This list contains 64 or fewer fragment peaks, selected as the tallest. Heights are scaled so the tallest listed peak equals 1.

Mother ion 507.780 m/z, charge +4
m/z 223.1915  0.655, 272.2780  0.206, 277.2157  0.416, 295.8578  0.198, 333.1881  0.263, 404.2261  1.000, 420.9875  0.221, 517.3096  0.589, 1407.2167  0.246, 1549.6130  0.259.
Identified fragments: {"333.1881": "y3", "404.2261": "y4", "517.3096": "y5"}
Candidates:
- TKEPKDTLEVDAALIATGR 0.60
Measured neutral mass: 2027.091 Da

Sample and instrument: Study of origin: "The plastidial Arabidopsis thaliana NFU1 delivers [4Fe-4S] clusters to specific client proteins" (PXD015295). organism=Arabidopsis thaliana. The sample was digested using trypsin. Mass spectrometer used: Q Exactive. Note that fragments of known charge are reported as if singly charged.